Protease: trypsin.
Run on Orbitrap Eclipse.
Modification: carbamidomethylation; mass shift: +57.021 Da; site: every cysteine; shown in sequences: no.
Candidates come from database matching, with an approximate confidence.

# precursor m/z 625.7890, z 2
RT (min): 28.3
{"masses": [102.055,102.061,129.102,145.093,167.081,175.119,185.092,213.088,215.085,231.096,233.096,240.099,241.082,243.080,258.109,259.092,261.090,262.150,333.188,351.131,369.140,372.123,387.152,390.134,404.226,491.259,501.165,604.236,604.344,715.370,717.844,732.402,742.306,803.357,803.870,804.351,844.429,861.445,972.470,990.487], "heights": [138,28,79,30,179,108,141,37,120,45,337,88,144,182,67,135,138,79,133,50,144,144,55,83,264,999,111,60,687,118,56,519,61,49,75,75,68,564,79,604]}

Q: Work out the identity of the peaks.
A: 491.26 y5, 604.34 y6, 990.49 y9, 861.45 y8, 732.40 y7, 233.10 a2, 404.23 y4, 243.08 b2-H2O, 369.14 internal EEQ-H2O, 372.12 b3-H2O, 241.08 internal EE-H2O, 261.09 b2, 102.06 a1, 259.09 internal EE, 333.19 y3, 715.37 y7-NH3, 501.17 b4-H2O, 175.12 y1, 240.10 internal EQ-H2O, 390.13 b3, 262.15 y2, 972.47 y9-H2O, 258.11 internal EQ, 742.31 b6-H2O, 387.15 internal EEQ, 231.10 internal EE-CO

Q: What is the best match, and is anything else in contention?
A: EMEEQLSAASR
ID confidence: confident, 99%